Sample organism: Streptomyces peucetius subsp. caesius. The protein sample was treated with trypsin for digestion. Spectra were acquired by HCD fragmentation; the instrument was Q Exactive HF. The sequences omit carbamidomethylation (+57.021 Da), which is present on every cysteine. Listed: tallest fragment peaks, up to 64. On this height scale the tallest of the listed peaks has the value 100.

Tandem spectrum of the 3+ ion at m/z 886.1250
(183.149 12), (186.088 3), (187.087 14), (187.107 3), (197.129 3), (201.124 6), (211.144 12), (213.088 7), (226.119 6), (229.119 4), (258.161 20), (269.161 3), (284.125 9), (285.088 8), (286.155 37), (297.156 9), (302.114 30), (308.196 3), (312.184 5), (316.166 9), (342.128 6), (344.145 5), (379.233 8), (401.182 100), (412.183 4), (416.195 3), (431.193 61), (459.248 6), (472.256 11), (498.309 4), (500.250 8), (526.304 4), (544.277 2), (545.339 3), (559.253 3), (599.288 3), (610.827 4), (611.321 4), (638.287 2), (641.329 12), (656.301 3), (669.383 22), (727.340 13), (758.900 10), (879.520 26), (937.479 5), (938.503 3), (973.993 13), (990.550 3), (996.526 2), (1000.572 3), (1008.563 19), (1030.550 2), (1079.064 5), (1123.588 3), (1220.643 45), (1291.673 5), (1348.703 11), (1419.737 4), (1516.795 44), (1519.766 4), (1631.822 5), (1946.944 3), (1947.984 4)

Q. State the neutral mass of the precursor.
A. The calculation (m/z − 1.00728) × 3 returns 2655.353 Da.

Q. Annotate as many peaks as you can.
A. y3 +FHR at 459.248, y5 +PL at 669.383, y7 +PL at 879.520, y8 +E at 1008.563, y9 +D at 1123.588, y10 +P at 1220.643, y10^2 at 610.827, y11 +A at 1291.673, y12 +G at 1348.703, y13 +A at 1419.737, y14 +P at 1516.795, y14^2 at 758.900, y15 +D at 1631.822, y18^2 +PAF at 973.993, y20^2 +PL at 1079.064, b2 +VW at 286.155, b3 +D at 401.182, b4 +V at 500.250, y8-18 at 990.550, a2 at 258.161, a4 at 472.256, internal-PL-28 at 183.149, internal-VP at 197.129, internal-PL at 211.144, internal-DP at 213.088, internal-PAG at 226.119, internal-DPA at 284.125, internal-PAGA at 297.156, internal-WD at 302.114, internal-PLP at 308.196, internal-PAF at 316.166, internal-PDE at 342.128, internal-PLPA at 379.233, internal-PAFD at 431.193, internal-PLPAF at 526.304, internal-PLPAFD at 641.329

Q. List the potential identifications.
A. VWDVPLPAFDPAGAPDEPLPLFHR
Posterior probability: 99%
Runners-up: none

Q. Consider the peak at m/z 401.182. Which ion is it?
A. m/z 401.182 is b3: the first 3 residues (VWD), charge 1+.